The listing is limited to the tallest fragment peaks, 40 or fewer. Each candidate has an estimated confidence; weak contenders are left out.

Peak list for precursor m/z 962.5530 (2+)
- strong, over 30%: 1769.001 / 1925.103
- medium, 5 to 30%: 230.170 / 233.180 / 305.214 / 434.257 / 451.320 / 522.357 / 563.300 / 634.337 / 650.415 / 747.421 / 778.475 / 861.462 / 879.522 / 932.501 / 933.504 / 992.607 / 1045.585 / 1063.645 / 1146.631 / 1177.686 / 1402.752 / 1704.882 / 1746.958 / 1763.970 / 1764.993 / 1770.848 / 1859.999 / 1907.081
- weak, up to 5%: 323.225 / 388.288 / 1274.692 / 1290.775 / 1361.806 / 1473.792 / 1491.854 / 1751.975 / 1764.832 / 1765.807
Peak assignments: tag ion at 305.214, b1 at 434.257, y1 at 451.320, y2 at 522.357, b2 at 563.300, b3 at 634.337, y3 at 650.415, b4 at 747.421, y4 at 778.475, b5 at 861.462, y5 at 879.522, b6 at 932.501, y6 at 992.607, b7 at 1045.585, y7 at 1063.645, b8 at 1146.631, y8 at 1177.686, b9 at 1274.692, y9 at 1290.775, y10 at 1361.806, b10 at 1402.752, b11 at 1473.792
Top candidate: [TMTpro]-EEALNAITQQAK[TMTpro]
Match probability: 99%
Elemental formula: C71[13C]14H144N18[15N]4O27 | Backbone bonds with an ion: 11 of 11 | Source protein: leucine--tRNA ligase (LARS2, A0A9F2NQ82) | Residues: 420-431 | Organism: Python bivittatus

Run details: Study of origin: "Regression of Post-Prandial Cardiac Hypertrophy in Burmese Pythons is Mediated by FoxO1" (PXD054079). Origin (species): Python bivittatus. Sample details: material: heart ventricle tissue; mixed: pooled feeding timepoints (TMT multiplex). The protease used was trypsin. MS/MS acquired on Q Exactive HF-X. Fragments with a clear isotope pattern were recalculated as singly charged ions.